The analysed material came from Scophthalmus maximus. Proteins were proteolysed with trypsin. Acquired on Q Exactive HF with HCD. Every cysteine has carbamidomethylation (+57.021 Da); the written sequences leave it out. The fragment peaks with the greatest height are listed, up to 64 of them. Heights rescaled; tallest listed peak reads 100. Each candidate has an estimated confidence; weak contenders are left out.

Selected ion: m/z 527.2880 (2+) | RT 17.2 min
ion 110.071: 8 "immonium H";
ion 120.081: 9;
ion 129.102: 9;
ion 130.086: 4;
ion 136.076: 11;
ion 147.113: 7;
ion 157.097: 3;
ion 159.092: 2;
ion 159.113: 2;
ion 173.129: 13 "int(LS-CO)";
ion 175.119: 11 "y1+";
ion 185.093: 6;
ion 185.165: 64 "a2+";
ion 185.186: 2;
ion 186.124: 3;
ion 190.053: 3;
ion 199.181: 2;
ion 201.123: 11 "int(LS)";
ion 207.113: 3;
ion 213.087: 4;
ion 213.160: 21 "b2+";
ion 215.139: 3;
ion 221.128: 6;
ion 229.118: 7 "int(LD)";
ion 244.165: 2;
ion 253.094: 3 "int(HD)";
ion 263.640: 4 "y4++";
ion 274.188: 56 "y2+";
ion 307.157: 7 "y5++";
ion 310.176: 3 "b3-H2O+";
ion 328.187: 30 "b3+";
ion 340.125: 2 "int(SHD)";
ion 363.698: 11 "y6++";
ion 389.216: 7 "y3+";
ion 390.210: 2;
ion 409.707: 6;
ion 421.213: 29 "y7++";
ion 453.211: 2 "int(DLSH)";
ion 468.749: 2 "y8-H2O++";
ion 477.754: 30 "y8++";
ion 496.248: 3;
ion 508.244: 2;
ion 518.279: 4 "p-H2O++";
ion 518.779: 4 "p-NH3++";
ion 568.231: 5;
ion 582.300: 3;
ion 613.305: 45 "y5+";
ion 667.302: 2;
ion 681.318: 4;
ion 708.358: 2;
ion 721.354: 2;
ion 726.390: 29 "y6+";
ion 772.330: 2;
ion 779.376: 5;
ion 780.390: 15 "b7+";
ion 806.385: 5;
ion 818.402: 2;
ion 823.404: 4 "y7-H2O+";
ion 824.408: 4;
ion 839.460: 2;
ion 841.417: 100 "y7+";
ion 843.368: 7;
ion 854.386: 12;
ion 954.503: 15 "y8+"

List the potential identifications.
VLDLSHDVR (high, 99%)

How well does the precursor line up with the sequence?
Compared with the calculated m/z (527.2880), the error amounts to 0.0 ppm.

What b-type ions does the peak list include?
b2, b3 and b7.